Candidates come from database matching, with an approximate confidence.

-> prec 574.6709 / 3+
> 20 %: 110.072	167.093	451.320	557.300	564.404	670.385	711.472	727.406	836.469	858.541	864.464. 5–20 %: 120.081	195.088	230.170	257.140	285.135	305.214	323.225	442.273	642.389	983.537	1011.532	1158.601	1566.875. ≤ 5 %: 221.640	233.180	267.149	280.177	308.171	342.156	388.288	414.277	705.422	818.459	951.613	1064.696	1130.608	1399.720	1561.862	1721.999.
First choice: (+304.21)-HDLGHFFLK(+304.21)
Posterior probability: 0.99
Molecular formula: C70[13C]14H126N16[15N]4O18
Error: -0.1 ppm
Backbone bonds with an ion: 8 of 8
Organism: Python bivittatus
Precursor neutral mass: 1720.991 Da
Order not shown by the fragments: none
Annotated peaks: 110.072 is imm(H), 120.081 is imm(F), 167.093 is int GH-CO, 195.088 is int GH, 221.640 is b1^2, 257.140 is int HF-CO, 285.135 is int HF, 305.214 is whole tag, 308.171 is int LGH, 342.156 is int GHF, 414.277 is a1, 442.273 is b1, 451.320 is y1, 557.300 is b2, 564.404 is y2, 642.389 is a3, 670.385 is b3, 711.472 is y3, 727.406 is b4, 836.469 is a5, 858.541 is y4, 864.464 is b5, 983.537 is a6, 1011.532 is b6, 1130.608 is a7, 1158.601 is b7, 1721.999 is precursor

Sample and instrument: Sampled organism(s): Python bivittatus. Protein digestion was performed with trypsin. MS used: Q Exactive HF-X. The software merged each recognised isotope cluster into one peak at charge 1.